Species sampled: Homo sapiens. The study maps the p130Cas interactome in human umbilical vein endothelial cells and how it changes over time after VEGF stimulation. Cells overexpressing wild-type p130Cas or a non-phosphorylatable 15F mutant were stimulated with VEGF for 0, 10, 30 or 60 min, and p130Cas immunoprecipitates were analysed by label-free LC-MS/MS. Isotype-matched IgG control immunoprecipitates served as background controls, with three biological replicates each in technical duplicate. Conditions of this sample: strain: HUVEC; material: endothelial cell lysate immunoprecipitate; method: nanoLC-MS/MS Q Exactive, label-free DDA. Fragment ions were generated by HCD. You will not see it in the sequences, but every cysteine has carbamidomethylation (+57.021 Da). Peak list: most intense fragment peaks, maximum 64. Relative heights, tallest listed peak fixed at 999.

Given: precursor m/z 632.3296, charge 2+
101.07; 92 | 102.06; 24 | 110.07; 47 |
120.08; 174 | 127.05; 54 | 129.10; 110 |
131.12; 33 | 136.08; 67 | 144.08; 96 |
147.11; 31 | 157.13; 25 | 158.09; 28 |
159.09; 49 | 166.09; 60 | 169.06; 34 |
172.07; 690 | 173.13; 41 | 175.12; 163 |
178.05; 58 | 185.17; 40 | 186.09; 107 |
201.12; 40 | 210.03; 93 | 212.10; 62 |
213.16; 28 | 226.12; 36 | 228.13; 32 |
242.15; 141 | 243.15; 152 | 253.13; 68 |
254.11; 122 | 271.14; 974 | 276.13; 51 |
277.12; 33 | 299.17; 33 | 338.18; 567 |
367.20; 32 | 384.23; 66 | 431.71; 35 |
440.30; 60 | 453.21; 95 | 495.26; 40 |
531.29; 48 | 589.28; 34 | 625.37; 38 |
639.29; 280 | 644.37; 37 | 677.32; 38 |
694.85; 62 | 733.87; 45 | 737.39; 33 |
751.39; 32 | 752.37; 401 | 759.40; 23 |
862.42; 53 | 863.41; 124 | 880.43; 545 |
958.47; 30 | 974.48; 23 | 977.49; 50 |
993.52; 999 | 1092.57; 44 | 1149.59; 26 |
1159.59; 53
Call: NGVIQLWDYR (confident, 99%)
Modifications: none | Monoisotopic mass: 1262.6408 Da | Precursor mass error: +3.1 ppm | From protein: Coatomer subunit alpha (COPA, P53621) | Taxon: Homo sapiens | Order taken from the database: N1-G2
Peak assignments:
m/z 993.52: y7
m/z 271.14: b3
m/z 172.07: b2
m/z 338.18: y2
m/z 880.43: y6
m/z 752.37: y5
m/z 639.29: y4
m/z 175.12: y1
m/z 243.15: a3
m/z 242.15: int(IQ)
m/z 863.41: y6-NH3
m/z 254.11: b3-NH3
m/z 144.08: a2
m/z 453.21: y3
m/z 101.07: imm Q
m/z 253.13: b3-H2O
m/z 136.08: imm Y
m/z 384.23: b4
m/z 862.42: y6-H2O
m/z 159.09: imm W
m/z 185.17: int(VI-CO)
m/z 495.26: b5-NH3
m/z 625.37: b6
m/z 431.71: y6-H2O^2+
m/z 367.20: b4-NH3
m/z 213.16: int(VI)
m/z 158.09: y1-NH3